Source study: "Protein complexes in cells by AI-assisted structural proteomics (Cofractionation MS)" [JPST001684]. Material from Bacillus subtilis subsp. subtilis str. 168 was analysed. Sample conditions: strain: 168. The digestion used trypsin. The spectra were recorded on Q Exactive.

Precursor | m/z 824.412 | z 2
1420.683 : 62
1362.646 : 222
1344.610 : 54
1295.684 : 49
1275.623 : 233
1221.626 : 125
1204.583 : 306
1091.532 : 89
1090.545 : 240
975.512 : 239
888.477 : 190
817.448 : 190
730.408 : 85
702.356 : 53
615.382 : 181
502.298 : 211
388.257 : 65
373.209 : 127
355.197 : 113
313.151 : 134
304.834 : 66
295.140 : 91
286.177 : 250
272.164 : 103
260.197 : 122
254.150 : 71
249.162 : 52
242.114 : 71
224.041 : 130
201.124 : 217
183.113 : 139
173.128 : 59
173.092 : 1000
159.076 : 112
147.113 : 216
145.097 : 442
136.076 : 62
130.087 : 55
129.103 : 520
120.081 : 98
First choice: TALSANDSASDINGALK (very high, 99%)
Molecular formula: C67H114N20O28
Theoretical neutral mass: 1646.8111 Da
Matched intensity: 81%
Source protein: Probable flagellar hook-length control protein (fliK, P23451)
Location: 133-149
Order not shown by the fragments: T1-A2, G14-A15
Fragment ions: y1 (147.11); y2 (260.20); y4 (388.26); y5 (502.30); y6 (615.38); y7 (730.41); y8 (817.45); y9 (888.48); y10 (975.51); y11 (1090.55); y12 (1204.58); y13 (1275.62); y14 (1362.65); b2 (173.09); b3 (286.18); b4 (373.21); y1-18 (129.10); y1-17 (130.09); b4-18 (355.20); a2 (145.10); internal SA (159.08); internal LS-28 (173.13); internal LS-18 (183.11); internal LS (201.12)